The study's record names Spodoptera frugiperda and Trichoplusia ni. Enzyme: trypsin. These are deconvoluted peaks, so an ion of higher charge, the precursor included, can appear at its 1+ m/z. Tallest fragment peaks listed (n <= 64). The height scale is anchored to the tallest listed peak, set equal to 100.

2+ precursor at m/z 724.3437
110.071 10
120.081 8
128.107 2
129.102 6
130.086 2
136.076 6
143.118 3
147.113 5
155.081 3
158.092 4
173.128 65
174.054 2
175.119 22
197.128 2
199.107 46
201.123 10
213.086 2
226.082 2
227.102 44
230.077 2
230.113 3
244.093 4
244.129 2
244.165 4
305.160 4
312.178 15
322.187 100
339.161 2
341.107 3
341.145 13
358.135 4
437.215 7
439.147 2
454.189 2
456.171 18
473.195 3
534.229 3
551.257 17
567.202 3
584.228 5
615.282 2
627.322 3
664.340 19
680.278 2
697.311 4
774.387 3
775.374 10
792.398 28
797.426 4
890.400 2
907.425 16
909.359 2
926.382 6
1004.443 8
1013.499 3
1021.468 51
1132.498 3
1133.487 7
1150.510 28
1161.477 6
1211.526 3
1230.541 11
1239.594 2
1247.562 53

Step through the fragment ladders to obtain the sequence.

Converting the precursor at m/z 724.3437 (2+) to neutral mass gives 1446.673 Da.

Reading the y ions from the C-terminus, with water plus a proton (19.018) as the start:
y1 175.119: +156.101 = R
y2 322.187: +147.068 = F
y3 437.215: +115.028 = D
y4 551.257: +114.042 = N
y5 664.340: +113.083 = L/I
y6 792.398: +128.058 = Q
y7 907.425: +115.027 = D
y8 1021.468: +114.043 = N
y9 1150.510: +129.042 = E
y10 1247.562: +97.052 = P
What is left from the last y ion to MH+: 200.12 = a gap, perhaps L/I + S, or T + V

These steps get as far as (200.12 Da)PENDQLNDFR, leaving the gaps open. Leu and Ile weigh the same, so both are written L.

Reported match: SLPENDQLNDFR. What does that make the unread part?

SL weighs 200.116, for the gap of 200.12.
Whole peptide: calculated 1446.674 Da, measured 1446.673.

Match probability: 0.99
Peak assignments:
  120.081 immonium F
  158.092 y1-NH3
  173.128 a2
  175.119 y1
  199.107 int(PE-CO)
  201.123 b2
  226.082 int(EN-H2O)
  227.102 int(PE)
  230.077 int(ND)
  244.093 int(EN)
  305.160 y2-NH3
  322.187 y2
  341.145 int(PEN)
  358.135 int(NDQ)
  437.215 y3
  456.171 int(PEND)
  534.229 y4-NH3
  551.257 y4
  584.228 int(PENDQ)
  615.282 y10-H2O++
  664.340 y5
  697.311 int(PENDQL)
  774.387 y6-H2O
  775.374 y6-NH3
  792.398 y6
  890.400 y7-NH3
  907.425 y7
  1004.443 y8-NH3
  1021.468 y8
  1132.498 y9-H2O
  1133.487 y9-NH3
  1150.510 y9
  1230.541 y10-NH3
  1247.562 y10